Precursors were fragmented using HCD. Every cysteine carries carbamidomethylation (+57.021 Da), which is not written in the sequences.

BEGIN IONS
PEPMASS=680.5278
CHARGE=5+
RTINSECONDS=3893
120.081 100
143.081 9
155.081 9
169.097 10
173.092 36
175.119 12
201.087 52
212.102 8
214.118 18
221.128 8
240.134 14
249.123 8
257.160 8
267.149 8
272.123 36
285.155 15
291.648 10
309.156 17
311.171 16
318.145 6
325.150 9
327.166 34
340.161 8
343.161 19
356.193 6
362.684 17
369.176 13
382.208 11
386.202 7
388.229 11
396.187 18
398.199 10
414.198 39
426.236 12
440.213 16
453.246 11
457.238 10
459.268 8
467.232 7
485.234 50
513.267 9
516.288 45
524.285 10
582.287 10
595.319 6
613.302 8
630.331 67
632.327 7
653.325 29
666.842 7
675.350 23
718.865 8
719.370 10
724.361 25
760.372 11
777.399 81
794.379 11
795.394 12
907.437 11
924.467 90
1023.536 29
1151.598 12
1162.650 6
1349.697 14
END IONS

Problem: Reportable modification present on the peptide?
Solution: Negative.

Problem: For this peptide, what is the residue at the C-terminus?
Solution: Arginine (R)

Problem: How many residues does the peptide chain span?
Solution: 34 residues.

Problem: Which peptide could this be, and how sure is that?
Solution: AEAAAAPAAASGPNQMSFTFASPTQVFFNGANVR, almost certain

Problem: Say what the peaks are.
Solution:
ion	m/z
immonium F	120.081
y8	924.467
y7	777.399
y6	630.331
b2	201.087
b6	485.234
y5	516.288
b5	414.198
b3	272.123
a2	173.092
int(PTQ)	327.166
b8	653.325
y9	1023.536
b9	724.361
y12++	675.350
b4	343.161
int(NV)	214.118
b5-H2O	396.187
int(PTQ-H2O)	309.156
int(AAAP)	311.171
int(ANV)	285.155
y12	1349.697
int(AAP)	240.134
int(PTQV)	426.236
b10	795.394
y1	175.119
y10	1151.598
y8-NH3	907.437
y3	388.229
y7-NH3	760.372
int(AP)	169.097
b7	582.287
a6	457.238
y13++ iso1	719.370
b4-H2O	325.150
int(GP)	155.081
int(AA)	143.081
y2-NH3	257.160
int(PN)	212.102
int(PNQ)	340.161
y6-NH3	613.302
int(FT)	249.123
y4	459.268
y13++	718.865
int(FT-CO)	221.128
a5	386.202
y12-NH3++	666.842
int(FTFA)	467.232

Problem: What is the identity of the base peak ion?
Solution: m/z 120.081 corresponds to immonium F, i.e. the immonium ion of phenylalanine.

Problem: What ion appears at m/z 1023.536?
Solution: The peak at m/z 1023.536 belongs to y9, i.e. the last 9 residues (VFFNGANVR), charge 1+.

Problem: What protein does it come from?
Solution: ATP synthase F(1) complex subunit delta, mitochondrial (ATP5F1D, P30049), residues 23 to 56.

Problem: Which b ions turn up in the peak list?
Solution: b2, b3, b4, b5, b6, b7, b8, b9 and b10.